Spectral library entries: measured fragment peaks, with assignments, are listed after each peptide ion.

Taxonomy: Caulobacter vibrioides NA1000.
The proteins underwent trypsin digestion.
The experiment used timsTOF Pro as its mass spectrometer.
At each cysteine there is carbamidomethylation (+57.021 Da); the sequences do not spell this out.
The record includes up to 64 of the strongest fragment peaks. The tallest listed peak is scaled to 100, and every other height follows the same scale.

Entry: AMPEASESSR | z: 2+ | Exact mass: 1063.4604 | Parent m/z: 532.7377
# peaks
199.104 ... 1
208.114 ... 1
338.162 ... 2
341.162 ... 1
349.183 ... 3 <y_3>
355.683 ... 2
356.173 ... 2
365.188 ... 2
376.191 ... 2
381.142 ... 2
386.683 ... 2
387.091 ... 2
389.150 ... 1
394.680 ... 2
401.190 ... 2
408.162 ... 1
411.175 ... 2 <b_4-H2O>
411.734 ... 2
424.151 ... 2
430.206 ... 2
433.763 ... 2
460.737 ... 2
474.164 ... 2
477.653 ... 2
478.217 ... 4 <y_4>
479.725 ... 1
483.150 ... 1
489.274 ... 2
489.288 ... 2
489.698 ... 2
491.220 ... 1
497.211 ... 1 <y_9++>
511.671 ... 1
514.192 ... 1
514.207 ... 2
524.756 ... 3
542.189 ... 1
550.956 ... 1
565.257 ... 10 <y_5>
566.243 ... 2
577.238 ... 1
581.274 ... 2
584.274 ... 1
600.319 ... 3
618.264 ... 2
618.284 ... 2 <y_6-H2O>
618.318 ... 15
631.298 ... 2
636.293 ... 33 <y_6>
653.256 ... 3
670.270 ... 3
729.355 ... 2
732.319 ... 1
746.377 ... 7
746.562 ... 2
747.406 ... 1
765.334 ... 26 <y_7>
834.437 ... 2
862.363 ... 1
862.387 ... 100 <y_8>
863.369 ... 4
877.406 ... 3
879.414 ... 1
890.417 ... 1
//
Estimated confidence: secure